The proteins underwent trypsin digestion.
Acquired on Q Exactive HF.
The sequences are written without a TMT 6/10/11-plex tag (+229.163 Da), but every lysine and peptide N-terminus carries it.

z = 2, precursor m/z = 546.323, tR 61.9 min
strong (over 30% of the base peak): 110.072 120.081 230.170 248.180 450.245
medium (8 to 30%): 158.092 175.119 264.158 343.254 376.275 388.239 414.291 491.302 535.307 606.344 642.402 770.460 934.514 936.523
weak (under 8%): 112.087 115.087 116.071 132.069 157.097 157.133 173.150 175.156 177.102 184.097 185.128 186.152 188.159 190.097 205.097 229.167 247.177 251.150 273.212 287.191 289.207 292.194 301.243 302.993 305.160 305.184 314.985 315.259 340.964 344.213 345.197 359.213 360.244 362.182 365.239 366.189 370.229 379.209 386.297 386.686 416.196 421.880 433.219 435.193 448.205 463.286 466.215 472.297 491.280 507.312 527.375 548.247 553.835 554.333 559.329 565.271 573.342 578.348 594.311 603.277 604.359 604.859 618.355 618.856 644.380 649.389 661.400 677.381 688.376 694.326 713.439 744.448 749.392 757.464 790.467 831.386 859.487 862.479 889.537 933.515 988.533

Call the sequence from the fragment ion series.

Neutral mass 1090.631 Da (precursor m/z 546.323, 2+).

In the y series, reading runs from the C-terminus and begins at water plus a proton (19.018):
y1 175.119: +156.101 = R
y3 379.209: +204.090 = a gap that could be F + G
y4 450.245: +71.036 = A
y5 565.271: +115.026 = D
y7 749.392: +184.121 = a gap that could be A + L/I
Remaining mass between the last y ion and MH+: 342.25 = L/I with the terminal +229.16

b series | from N-terminus | start H+ (1.007):
b1 343.254: +342.247 = L/I with the terminal +229.16
b2 414.291: +71.037 = A
b3 527.375: +113.084 = L/I
b4 642.402: +115.027 = D
b5 713.439: +71.037 = A
b6 770.460: +57.021 = G
Gap between the last b ion and the whole peptide (MH+, less water): 303.17 = a gap that could be F + R

The complement of y 175.119 lies 147.07 from b 770.460: F

The peptide comes out as LAIDAGFR, calculated mass 1090.634 Da. Telling L from I takes more than these masses.

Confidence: high, 99%
Fragment assignments: 112.087 imm R-NH3, 120.081 imm F, 158.092 y1-NH3, 175.119 y1, 230.170 cleaved tag, 305.160 y2-NH3, 315.259 a1, 343.254 b1, 362.182 y3-NH3, 379.209 y3, 386.297 a2, 414.291 b2, 433.219 y4-NH3, 450.245 y4, 527.375 b3, 548.247 y5-NH3, 565.271 y5, 642.402 b4, 713.439 b5, 749.392 y7, 770.460 b6